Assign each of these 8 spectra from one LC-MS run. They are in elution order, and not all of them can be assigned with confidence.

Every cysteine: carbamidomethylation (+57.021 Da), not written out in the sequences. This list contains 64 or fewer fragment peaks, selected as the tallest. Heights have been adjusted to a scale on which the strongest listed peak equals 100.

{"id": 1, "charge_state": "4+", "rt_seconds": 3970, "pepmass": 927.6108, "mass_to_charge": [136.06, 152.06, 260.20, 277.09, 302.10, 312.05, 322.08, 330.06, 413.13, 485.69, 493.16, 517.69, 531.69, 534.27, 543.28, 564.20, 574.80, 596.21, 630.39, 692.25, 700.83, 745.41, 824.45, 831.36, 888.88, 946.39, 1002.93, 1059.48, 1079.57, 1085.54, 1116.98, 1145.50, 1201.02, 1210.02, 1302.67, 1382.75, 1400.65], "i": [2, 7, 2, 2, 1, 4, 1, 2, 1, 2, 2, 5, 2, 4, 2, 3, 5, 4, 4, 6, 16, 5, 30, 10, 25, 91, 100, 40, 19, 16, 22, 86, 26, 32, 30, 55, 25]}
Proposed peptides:
1. M[Oxidation]ESEAGADDS[Phospho]AEEGDLLDDDDNEDRGDDQLELK	good
Theoretical neutral mass: 3706.4109 Da; Precursor mass error: +0.9 ppm; Bond coverage: 15 of 32
Fragment assignments:
260.20: y2
277.09: b2
302.10: int(ADD)
493.16: b4
564.20: b5
630.39: y5
692.25: b7
745.41: y6
831.36: y14^2+
888.88: y15^2+
946.39: y16^2+
1002.93: y17^2+
1059.48: y18^2+
1116.98: y19^2+
1145.50: y20^2+
1201.02: y21-H2O^2+
1210.02: y21^2+

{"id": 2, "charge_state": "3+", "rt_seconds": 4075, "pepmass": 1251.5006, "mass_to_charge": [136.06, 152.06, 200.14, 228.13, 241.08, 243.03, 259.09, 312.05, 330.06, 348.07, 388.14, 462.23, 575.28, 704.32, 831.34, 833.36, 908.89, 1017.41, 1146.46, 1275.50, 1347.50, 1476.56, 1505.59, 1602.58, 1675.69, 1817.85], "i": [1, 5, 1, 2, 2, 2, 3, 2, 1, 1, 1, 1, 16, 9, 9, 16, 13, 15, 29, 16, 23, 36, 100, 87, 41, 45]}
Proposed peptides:
1. GEKEEEEEEEEEINIYAVTEEES[Phospho]DEEGNQEK	good
Theoretical neutral mass: 3751.4793 Da; Precursor mass error: +0.2 ppm; Bond coverage: 6 of 30
Fragment assignments:
200.14: int(IN-CO)
228.13: int(IN)
241.08: int(EE-H2O)
259.09: int(EE)
388.14: int(EEE)
462.23: int(NIYA)
575.28: y5
704.32: y6
831.34: b7
833.36: y7
1017.41: y9-H3PO4
1146.46: y10-H3PO4
1275.50: y11-H3PO4
1347.50: b11
1476.56: b12
1505.59: y13-H3PO4
1675.69: y15-H3PO4

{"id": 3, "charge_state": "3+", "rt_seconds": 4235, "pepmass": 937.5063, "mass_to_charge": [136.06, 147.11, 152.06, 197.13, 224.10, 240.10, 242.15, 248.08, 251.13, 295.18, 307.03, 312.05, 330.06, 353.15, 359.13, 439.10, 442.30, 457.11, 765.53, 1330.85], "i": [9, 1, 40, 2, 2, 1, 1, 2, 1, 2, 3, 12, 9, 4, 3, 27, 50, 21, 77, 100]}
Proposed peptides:
1. EGTTQQLQTTS[Phospho]PKPLVQQPILPVVK	tentative
Fragment assignments:
147.11: y1
197.13: int(PV)
242.15: int(QL)
442.30: y4
765.53: y7
1330.85: y12

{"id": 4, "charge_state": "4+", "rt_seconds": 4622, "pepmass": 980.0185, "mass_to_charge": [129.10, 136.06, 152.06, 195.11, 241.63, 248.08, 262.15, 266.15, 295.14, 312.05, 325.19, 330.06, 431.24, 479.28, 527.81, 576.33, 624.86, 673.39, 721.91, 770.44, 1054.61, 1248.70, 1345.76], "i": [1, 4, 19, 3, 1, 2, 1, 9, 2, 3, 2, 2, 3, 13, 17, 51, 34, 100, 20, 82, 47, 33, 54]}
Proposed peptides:
1. ERAPTGAPS[Phospho]PGPPSPGPVVLPAPPAPPPPPPPPPPLPPSR	speculative
2. ERAPTGAPSPGPPS[Phospho]PGPVVLPAPPAPPPPPPPPPPLPPSR	speculative
The peaks do not settle the modification site.
Fragment assignments (top candidate):
195.11: int(PP)
262.15: y2
266.15: int(PAP)
325.19: y6-NH3^2+
479.28: y9^2+
527.81: y10^2+
576.33: y11^2+
624.86: y12^2+
673.39: y13^2+
721.91: y14^2+
770.44: y15^2+
1054.61: y10
1248.70: y12
1345.76: y13

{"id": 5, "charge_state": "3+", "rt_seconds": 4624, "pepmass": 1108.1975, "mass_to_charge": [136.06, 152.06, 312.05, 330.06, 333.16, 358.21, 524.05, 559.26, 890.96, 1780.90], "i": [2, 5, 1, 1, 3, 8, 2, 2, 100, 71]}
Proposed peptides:
1. FGQAATMEGIGAIGGT[Phospho]PPAFNRPAPGAEFAPNK	tentative
2. FGQAAT[Phospho]MEGIGAIGGTPPAFNRPAPGAEFAPNK	speculative
The peaks do not settle the modification site.
Fragment assignments (top candidate):
333.16: b3
358.21: y3
559.26: b6-NH3
890.96: y17^2+
1780.90: y17

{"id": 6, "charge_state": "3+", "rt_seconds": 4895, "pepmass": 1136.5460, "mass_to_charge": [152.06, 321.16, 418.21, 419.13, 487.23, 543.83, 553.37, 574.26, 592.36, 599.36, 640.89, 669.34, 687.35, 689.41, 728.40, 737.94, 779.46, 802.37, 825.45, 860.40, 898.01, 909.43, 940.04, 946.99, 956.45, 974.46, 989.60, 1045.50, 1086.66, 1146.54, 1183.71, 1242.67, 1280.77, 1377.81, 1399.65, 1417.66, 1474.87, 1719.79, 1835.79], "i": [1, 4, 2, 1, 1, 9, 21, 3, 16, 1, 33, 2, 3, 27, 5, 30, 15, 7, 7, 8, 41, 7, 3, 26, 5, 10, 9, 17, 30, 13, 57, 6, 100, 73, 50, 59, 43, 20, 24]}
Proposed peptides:
1. YSVHSIDTAATS[Phospho]TTPPGS[Phospho]PPPPPPLPEPPVLK	tentative
2. YSVHSIDTAATST[Phospho]TPPGS[Phospho]PPPPPPLPEPPVLK	speculative
3. YSVHSIDTAATSTT[Phospho]PPGS[Phospho]PPPPPPLPEPPVLK	speculative
The peaks do not settle the modification site.
Fragment assignments (top candidate):
419.13: int(PPGS[Phospho])
487.23: b4
543.83: y10^2+
553.37: y5
574.26: b5
592.36: y11^2+
599.36: int(PPPPPL)
640.89: y12^2+
669.34: b6-H2O
687.35: b6
689.41: y13^2+
737.94: y14^2+
779.46: y7
802.37: b7
898.01: y18-H3PO4^2+
946.99: y18^2+
956.45: b9-H2O
974.46: b9
989.60: y9
1045.50: b10
1086.66: y10
1146.54: b11
1183.71: y11
1280.77: y12
1377.81: y13
1474.87: y14
1835.79: b18-H3PO4

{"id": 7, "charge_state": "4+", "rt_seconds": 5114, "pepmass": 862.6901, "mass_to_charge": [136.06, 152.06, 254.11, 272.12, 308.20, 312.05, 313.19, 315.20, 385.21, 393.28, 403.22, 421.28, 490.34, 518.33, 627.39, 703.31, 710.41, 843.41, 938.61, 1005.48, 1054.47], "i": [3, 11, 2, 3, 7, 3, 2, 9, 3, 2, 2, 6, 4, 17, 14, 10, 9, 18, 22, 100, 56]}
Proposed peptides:
1. TSTLPPLPLPPLLPGDDDMDS[Phospho]PKETLPSKPAK	tentative
2. TSTLPPLPLPPLLPGDDDMDSPKET[Phospho]LPSKPAK	speculative
The peaks do not settle the modification site.
Fragment assignments (top candidate):
272.12: b3-H2O
308.20: int(LPP)
313.19: int(PSK)
315.20: y3
385.21: b4-H2O
403.22: b4
421.28: int(LPPL)
518.33: int(PPLPL)
627.39: y6
703.31: y19^3+
710.41: b7
843.41: y23^3+
1005.48: y19-H3PO4^2+
1054.47: y19^2+

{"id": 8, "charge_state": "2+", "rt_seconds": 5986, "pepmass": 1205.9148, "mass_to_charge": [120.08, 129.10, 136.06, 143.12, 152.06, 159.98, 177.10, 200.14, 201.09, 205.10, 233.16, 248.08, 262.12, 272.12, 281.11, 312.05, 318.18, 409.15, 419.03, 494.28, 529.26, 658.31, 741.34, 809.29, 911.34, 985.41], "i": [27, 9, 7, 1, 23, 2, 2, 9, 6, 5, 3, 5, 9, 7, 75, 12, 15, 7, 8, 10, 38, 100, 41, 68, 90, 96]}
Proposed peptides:
1. AEAKEES[Phospho]EES[Phospho]DEDM[Oxidation]GFGLFD	good
Theoretical neutral mass: 2409.8121 Da; Precursor mass error: +1.2 ppm; Bond coverage: 5 of 19
Fragment assignments:
120.08: imm. F
177.10: int(GF-CO)
200.14: int(AK)
201.09: b2
205.10: int(GF)
262.12: int(GFG)
272.12: b3
281.11: y2
318.18: int(FGL)
409.15: int(M[Oxidation]GFG)
529.26: b5
658.31: b6
985.41: b9-H3PO4

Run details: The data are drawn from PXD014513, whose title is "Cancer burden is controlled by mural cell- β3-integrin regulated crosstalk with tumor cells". Organism(s): Mus musculus. Lysis in 8 M urea, dilution to 2 M with HEPES, trypsin digestion, Oasis-HLB desalting, TiO2 phosphopeptide enrichment; LC-MS/MS on Q Exactive Plus. Proteins were proteolysed with trypsin. Spectra were acquired on Q Exactive Plus.